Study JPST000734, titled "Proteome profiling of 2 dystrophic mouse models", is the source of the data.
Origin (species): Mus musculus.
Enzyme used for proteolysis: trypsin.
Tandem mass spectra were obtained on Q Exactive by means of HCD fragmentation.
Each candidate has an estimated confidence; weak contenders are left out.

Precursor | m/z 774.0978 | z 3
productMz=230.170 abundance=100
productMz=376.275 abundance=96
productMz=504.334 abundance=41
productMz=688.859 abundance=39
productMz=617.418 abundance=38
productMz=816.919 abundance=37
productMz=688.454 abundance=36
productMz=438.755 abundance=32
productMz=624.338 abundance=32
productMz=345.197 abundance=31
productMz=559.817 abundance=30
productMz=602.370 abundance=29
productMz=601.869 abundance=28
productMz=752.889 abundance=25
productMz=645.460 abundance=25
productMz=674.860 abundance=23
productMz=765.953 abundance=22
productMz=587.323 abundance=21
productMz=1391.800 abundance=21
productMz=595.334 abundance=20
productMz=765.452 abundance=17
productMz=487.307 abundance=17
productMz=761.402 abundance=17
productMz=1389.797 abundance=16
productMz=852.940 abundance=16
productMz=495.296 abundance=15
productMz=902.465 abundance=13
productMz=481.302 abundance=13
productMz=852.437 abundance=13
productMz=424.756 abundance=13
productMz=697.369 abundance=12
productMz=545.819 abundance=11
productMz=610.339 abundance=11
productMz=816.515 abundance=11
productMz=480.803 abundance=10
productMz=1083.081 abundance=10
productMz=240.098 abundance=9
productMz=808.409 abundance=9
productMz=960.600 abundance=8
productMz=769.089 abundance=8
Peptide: (tmt)-C(cam)K(tmt)Q(deam)LEEEQQALQK(tmt) [99%]
Calculated monoisotopic mass: 2319.2713 Da | Explained intensity: 60% | Bond coverage: 10 of 12 | Protein match: Tropomyosin beta chain (Tpm2, P58774) | Observed mass: 2319.272 Da | Order not shown by the fragments: C1-Q3
Peaks accounted for:
intact tag	230.170
y1	376.275
b3++	438.755
y2-NH3	487.307
b4++	495.296
y2	504.334
b5++	559.817
y3	617.418
b6++	624.338
y4	688.454
b7++	688.859
b8++	752.889
b9-NH3++	808.409
y5	816.515
b9++	816.919
b10++	852.437
b10++ 13C	852.940